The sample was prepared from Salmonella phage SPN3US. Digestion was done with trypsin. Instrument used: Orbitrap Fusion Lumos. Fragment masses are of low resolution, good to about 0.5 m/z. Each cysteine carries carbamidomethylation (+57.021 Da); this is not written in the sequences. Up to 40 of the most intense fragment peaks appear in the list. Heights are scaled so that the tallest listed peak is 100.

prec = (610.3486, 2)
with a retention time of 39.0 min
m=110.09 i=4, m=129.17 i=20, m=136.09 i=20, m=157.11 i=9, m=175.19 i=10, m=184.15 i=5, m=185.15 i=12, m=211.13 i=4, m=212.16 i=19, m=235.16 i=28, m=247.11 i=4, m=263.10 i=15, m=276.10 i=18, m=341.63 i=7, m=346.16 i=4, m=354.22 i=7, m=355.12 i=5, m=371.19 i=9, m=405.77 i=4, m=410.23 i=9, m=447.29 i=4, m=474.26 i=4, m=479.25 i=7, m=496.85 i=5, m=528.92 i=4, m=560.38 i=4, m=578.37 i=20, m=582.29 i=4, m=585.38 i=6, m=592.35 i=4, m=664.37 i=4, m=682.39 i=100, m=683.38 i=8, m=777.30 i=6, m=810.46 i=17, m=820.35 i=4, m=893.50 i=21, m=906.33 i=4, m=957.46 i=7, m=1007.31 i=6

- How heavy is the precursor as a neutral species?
  By the relation M = (m/z − 1.00728) × 2, M is 1218.683 Da.

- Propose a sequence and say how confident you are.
  YVM[+15.9949]KPTLPVR
Posterior probability: 0.99
Next best: none in contention

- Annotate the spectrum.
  {"157.11": "y1-18", "175.19": "y1", "235.16": "a2", "263.10": "b2", "341.63": "y6^2", "354.22": "y3-17", "371.19": "y3", "405.77": "y7^2", "410.23": "b3", "479.25": "y8^2", "528.92": "y9^2", "585.38": "y5", "664.37": "y6-18", "682.39": "y6", "683.38": "y6 M+1", "810.46": "y7", "957.46": "y8"}

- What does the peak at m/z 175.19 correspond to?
  m/z 175.19: y1, the last residue (R), charge 1+.

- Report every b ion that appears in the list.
  b2 and b3.

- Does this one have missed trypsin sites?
  No.

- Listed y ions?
  y1, y3, y5, y6, y7, y8 and y9.